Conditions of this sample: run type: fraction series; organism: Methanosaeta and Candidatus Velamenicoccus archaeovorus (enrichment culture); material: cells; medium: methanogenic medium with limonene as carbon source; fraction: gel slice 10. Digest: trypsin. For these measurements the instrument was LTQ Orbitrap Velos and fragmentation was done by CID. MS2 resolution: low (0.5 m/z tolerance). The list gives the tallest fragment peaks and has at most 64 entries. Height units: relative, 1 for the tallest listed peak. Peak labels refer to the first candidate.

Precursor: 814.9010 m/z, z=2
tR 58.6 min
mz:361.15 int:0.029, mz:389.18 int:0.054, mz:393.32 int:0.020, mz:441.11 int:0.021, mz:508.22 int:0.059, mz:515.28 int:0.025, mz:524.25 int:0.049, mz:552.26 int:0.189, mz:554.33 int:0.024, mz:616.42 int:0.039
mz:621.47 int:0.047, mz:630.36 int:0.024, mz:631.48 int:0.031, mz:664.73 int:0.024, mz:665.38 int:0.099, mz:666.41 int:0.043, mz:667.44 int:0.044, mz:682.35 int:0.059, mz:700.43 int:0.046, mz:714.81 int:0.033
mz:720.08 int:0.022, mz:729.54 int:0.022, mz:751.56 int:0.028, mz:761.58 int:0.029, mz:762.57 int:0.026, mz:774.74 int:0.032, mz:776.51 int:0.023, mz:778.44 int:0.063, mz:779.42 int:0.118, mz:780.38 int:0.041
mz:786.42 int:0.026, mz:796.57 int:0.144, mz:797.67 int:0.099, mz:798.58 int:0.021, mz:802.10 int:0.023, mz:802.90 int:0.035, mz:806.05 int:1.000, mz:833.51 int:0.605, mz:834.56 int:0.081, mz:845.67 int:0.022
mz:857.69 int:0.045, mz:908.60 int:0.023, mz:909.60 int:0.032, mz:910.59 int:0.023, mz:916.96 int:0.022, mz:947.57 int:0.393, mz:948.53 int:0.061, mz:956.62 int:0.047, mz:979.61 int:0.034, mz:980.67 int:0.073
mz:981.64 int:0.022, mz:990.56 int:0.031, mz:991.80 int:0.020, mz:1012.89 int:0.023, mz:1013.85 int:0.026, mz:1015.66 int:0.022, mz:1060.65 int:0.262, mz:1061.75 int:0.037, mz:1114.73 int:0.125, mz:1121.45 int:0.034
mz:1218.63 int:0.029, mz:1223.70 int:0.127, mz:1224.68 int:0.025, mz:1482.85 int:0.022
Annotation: 389.18 = b4-NH3, 393.32 = y3, 508.22 = y4, 552.26 = b5-NH3, 621.47 = y5, 665.38 = b6-NH3, 666.41 = b6-NH3 iso1, 682.35 = b6, 778.44 = b7-H2O, 779.42 = b7-NH3, 780.38 = b7-NH3 iso1, 796.57 = b7, 806.05 = p-H2O²⁺, 833.51 = y7, 834.56 = y7 iso1, 947.57 = y8, 948.53 = y8 iso1, 990.56 = b9-H2O, 1060.65 = y9, 1061.75 = y9 iso1, 1121.45 = b10, 1218.63 = b11-H2O, 1223.70 = y10, 1224.68 = y10 iso1
Top candidate: QGGYYLNPDIDFVK
Chance of being right: 0.99
Other possibilities: -
Modified residues: none | Theoretical neutral mass: 1627.7882 Da | Error: -0.5 ppm | Explained intensity: 73% | Bond coverage: 7 of 13 | Order taken from the database: Q1-Y4, P8-D9, F12-K14